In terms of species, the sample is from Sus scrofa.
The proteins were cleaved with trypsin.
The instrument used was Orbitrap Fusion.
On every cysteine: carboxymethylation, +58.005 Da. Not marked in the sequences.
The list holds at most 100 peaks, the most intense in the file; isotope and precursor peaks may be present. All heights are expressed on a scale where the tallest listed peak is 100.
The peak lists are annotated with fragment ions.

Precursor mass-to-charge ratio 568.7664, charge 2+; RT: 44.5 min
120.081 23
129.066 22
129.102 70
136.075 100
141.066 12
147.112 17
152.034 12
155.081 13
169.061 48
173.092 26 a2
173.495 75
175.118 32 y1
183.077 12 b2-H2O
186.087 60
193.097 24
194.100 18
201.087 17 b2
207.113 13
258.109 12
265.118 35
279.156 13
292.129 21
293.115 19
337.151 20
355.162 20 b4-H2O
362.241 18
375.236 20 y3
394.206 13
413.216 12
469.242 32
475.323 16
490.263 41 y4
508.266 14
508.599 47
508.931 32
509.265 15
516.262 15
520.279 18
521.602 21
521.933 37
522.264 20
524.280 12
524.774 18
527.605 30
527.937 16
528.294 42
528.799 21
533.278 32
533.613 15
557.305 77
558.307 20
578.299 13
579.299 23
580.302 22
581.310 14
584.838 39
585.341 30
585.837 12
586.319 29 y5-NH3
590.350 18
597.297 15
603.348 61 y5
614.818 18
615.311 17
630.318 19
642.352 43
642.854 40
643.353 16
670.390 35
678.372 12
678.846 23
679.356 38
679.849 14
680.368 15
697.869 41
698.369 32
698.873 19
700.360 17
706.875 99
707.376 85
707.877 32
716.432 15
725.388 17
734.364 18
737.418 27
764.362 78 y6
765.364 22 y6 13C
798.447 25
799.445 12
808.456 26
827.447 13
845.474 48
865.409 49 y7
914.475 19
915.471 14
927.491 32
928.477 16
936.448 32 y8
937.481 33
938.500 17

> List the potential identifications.
EAATCLDLSR
Confidence: high, 99%
Alternatives: none

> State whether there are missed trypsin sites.
None.

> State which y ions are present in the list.
y1, y3, y4, y5, y6, y7 and y8.

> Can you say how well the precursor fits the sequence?
The calculated m/z equals 568.7662; accordingly, the error equals +0.3 ppm.